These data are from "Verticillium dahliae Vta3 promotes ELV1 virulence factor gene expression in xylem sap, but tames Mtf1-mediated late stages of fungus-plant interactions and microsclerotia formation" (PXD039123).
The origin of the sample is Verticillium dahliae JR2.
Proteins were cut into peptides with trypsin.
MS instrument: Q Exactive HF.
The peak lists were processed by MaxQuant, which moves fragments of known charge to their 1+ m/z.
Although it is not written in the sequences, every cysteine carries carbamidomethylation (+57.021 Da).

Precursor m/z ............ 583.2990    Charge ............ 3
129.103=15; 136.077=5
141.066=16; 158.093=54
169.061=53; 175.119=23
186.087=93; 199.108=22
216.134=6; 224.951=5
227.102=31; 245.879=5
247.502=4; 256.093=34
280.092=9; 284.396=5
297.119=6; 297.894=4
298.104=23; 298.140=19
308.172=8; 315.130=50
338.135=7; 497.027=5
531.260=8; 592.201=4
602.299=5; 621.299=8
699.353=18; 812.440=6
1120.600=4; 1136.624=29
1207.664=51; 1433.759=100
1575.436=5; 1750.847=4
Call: NAEPEAPARLPAGGAGNR, confident, 99%
Calculated monoisotopic mass: 1746.8761 Da
Error: -0.6 ppm
Matched intensity: 79%
Bonds covered: 9 of 17
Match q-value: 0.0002
Protein: Hyaluronan/mRNA-binding protein domain-containing protein (BJF96_g4464, A0A2J8E6J3)
Protein's organism: Verticillium dahliae
Neutral mass: 1746.875 Da
Residues the ladder does not order: N1-A2, P4-E5, P7-R9, G13-N17
Assigned peaks:
* 1433.759 = y15
* 186.087 = b2
* 158.093 = a2
* 169.061 = b2-NH3
* 1207.664 = y13
* 315.130 = b3
* 227.102 = internal-EP
* 1136.624 = y12
* 298.104 = b3-NH3
* 175.119 = y1
* 199.108 = internal-EP-CO
* 298.140 = internal-AEP
* 699.353 = y8
* 531.260 = y6
* 812.440 = y9
* 297.119 = b3-H2O
* 602.299 = y7